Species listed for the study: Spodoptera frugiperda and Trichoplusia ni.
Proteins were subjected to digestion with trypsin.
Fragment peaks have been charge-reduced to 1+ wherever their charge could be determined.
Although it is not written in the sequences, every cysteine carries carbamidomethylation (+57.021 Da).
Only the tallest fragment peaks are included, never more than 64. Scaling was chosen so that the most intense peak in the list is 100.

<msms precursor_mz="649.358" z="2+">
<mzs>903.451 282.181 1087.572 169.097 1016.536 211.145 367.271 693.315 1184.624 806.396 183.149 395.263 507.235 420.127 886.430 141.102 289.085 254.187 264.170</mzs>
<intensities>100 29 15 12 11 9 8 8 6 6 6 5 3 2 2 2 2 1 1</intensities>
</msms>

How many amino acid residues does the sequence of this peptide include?
Its length is 11 residues.

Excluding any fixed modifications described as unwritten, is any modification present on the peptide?
No, there is none to report.

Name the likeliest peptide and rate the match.
#1 LPALPLWTCAR | 99%

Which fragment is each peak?
141.102	int PA-28
169.097	int PA
183.149	a2
211.145	b2
254.187	a3
264.170	b3-18
282.181	b3
367.271	a4
395.263	b4
507.235	y4
693.315	y5
806.396	y6
886.430	y7-17
903.451	y7
1016.536	y8
1087.572	y9
1184.624	y10

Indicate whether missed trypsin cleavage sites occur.
None were missed.

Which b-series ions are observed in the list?
b2, b3 and b4.

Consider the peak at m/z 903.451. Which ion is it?
Assignment for m/z 903.451: y7, i.e. the last 7 residues (PLWTCAR), charge 1+.

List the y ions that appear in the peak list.
y4, y5, y6, y7, y8, y9 and y10.